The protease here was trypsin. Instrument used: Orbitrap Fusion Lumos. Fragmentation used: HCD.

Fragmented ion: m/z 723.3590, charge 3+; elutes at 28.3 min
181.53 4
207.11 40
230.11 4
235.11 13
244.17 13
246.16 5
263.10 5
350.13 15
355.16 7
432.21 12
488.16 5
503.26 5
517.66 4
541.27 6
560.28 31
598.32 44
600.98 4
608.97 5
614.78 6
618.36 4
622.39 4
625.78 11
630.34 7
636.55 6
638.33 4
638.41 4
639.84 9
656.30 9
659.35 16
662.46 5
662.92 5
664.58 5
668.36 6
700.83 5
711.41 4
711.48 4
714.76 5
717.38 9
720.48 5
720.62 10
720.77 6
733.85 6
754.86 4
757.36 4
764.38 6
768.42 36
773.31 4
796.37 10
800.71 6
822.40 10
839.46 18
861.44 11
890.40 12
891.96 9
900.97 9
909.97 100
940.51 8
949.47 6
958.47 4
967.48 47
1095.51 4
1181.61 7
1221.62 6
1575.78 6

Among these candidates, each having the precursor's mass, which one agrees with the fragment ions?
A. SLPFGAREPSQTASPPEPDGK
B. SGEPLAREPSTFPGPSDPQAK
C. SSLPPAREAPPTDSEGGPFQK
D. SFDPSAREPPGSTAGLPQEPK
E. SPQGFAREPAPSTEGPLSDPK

D fits best. For the b and y ions, the match counts are 0 for A, 0 for B, 0 for C, 16 for D and 1 for E.

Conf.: 99%
Matched peaks: a2 207.11; internal TAG 230.11; b2 235.11; y2 244.17; internal FD 263.10; b3 350.13; internal PQE 355.16; internal PSARE 541.27; y5 598.32; b12²⁺ 614.78; internal PSAREP 638.33; y13²⁺ 639.84; b13-H2O²⁺ 656.30; b14²⁺ 700.83; y6 711.41; y7 768.42; y8 839.46; y17²⁺ 861.44; b8 890.40; y18-H2O²⁺ 900.97; y18²⁺ 909.97; y9 940.51; y19-H2O²⁺ 958.47; y19²⁺ 967.48; y12 1181.61